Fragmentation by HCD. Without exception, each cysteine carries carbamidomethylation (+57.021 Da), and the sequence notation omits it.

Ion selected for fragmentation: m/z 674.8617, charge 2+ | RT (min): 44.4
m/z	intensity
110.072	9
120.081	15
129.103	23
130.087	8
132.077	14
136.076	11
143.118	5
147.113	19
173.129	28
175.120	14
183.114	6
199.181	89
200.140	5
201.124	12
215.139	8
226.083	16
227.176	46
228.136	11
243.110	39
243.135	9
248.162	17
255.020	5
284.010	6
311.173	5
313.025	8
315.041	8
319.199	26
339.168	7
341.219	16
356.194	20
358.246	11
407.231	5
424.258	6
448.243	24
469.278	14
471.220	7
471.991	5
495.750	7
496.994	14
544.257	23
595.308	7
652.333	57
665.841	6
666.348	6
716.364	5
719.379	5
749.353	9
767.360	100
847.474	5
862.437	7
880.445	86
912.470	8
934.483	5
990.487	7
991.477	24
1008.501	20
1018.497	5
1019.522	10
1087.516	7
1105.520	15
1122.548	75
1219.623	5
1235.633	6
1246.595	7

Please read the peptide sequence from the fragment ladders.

Precursor m/z 674.8617, charge 2+, neutral mass 1347.709 Da.

In the y series, reading runs from the C-terminus and begins at water plus a proton (19.018):
y1 147.113: +128.095 = K
y2 248.162: +101.049 = T
y3 319.199: +71.037 = A
y4 448.243: +129.044 = E
y5 595.308: +147.065 = F
y6 652.333: +57.025 = G
y7 767.360: +115.027 = D
y8 880.445: +113.085 = L/I
y9 1008.501: +128.056 = Q
y10 1122.548: +114.047 = N
y11 1235.633: +113.085 = L/I
From the last y ion to the intact peptide (MH+): 113.08 = L/I

b ions in order from the N-terminus, measured from a proton (1.007):
b2 227.176: +226.169 = a gap consistent with L/I + L/I
b3 341.219: +114.043 = N
b4 469.278: +128.059 = Q

The matched peptide is LLNQLDGFEATK, calculated mass 1347.703 Da. Caveat: nothing in these steps tells L from I.

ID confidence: 0.99
Marked peaks:
- F immonium, 120.081
- y1-H2O, 129.103
- y1-NH3, 130.087
- y1, 147.113
- a2, 199.181
- internal-LN-CO, 200.140
- b2, 227.176
- internal-LN, 228.136
- internal-NQ, 243.110
- y2, 248.162
- y3, 319.199
- b3, 341.219
- internal-LNQ, 356.194
- y4, 448.243
- b4, 469.278
- internal-NQLD, 471.220
- y9-H2O(2+), 495.750
- y5, 595.308
- y6, 652.333
- parent-NH3(2+), 666.348
- y7-H2O, 749.353
- y7, 767.360
- y8-H2O, 862.437
- y8, 880.445
- y9-H2O, 990.487
- y9-NH3, 991.477
- y9, 1008.501
- y10-NH3, 1105.520
- y10, 1122.548
- y11, 1235.633